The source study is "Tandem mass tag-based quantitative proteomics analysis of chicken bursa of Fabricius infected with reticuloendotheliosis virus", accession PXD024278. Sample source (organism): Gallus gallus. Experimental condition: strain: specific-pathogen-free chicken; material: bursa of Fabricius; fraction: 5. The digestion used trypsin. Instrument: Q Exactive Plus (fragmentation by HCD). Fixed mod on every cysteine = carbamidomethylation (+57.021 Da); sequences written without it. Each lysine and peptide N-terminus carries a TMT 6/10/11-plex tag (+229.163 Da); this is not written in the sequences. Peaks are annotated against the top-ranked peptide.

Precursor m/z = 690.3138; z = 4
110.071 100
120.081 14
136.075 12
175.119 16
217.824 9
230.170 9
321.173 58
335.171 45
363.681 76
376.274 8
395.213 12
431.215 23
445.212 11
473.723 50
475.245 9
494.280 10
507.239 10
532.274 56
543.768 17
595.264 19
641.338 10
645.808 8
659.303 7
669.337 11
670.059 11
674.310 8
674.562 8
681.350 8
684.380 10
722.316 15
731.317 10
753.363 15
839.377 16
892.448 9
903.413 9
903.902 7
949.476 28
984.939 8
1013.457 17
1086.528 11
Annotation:
110.071  imm(H)
363.681  b6(2+)
532.274  b4
473.723  b8(2+)
335.171  b5(2+)
949.476  y9-CH4SO
595.264  b11(2+)
1013.457  y9
175.119  y1
722.316  b15-H2O(2+)
120.081  imm(F)
395.213  y3-CH4SO
136.075  imm(Y)
1086.528  y10-CH4SO
445.212  b7(2+)
669.337  b5
641.338  a5
731.317  b15(2+)
494.280  y4-CH4SO
507.239  y9(2+)
230.170  tag ion
892.448  y8-CH4SO
475.245  b3
674.562  parent-CH4SO(4+) isotope
674.310  parent-CH4SO(4+)
659.303  b13(2+)
What it could be:
1. GMGGHGYGAGDAGSGFHGGGHFVHM(+15.99)R (prob. 0.90)
Modified residues: oxidation on M25
Molecular formula: C115[13C]4H169N38[15N]O34S2
Calculated monoisotopic mass: 2757.2240 Da
Share of listed intensity explained: 74%
Bonds covered: 11 of 25
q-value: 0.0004
Observed mass: 2757.226 Da
Order not shown by the fragments: G1-G3, A9-D11, A12-G13, S14-G15, F16-H17, G18-M25